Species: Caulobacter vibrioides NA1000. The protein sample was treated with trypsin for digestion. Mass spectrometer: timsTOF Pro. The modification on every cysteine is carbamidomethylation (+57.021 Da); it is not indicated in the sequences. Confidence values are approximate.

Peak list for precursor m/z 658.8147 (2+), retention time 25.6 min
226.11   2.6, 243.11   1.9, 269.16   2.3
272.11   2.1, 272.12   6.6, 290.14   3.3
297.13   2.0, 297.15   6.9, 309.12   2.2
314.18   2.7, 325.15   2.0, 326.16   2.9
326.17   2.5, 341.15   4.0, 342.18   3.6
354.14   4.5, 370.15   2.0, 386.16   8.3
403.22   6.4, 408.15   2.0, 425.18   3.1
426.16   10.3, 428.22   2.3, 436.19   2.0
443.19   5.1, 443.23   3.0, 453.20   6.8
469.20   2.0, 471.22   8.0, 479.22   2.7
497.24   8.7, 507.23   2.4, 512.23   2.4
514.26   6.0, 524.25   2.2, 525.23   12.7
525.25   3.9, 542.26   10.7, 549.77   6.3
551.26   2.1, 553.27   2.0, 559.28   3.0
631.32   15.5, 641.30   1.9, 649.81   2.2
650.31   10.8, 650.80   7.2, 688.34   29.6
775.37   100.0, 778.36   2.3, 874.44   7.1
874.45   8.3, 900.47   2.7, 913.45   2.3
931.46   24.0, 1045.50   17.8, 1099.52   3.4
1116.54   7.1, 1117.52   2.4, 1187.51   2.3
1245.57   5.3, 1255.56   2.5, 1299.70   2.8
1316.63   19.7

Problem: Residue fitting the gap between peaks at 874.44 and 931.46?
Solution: The interval measures 57.02 and matches glycine (G), residue mass 57.02.

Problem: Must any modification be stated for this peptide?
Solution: No, there is none to report.

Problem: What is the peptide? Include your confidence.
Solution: AEANGVSGPMLDR
How sure: near certain, 99%

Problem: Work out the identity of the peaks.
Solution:
272.12 b3
290.14 y2
342.18 internal ANGV
386.16 b4
403.22 y3
426.16 b5-NH3
443.19 b5
524.25 b6-H2O
525.23 b6-NH3
542.26 b6
549.77 y11-H2O 2+
631.32 y5
649.81 p-H2O 2+
650.31 p-NH3 2+
688.34 y6
775.37 y7
874.44 y8
913.45 y9-H2O
931.46 y9
1045.50 y10
1099.52 y11-NH3
1116.54 y11

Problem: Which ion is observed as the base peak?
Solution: The peak at m/z 775.37 is assigned to y7, which represents the last 7 residues (SGPMLDR), charge 1+.

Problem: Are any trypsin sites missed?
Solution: Count: 0.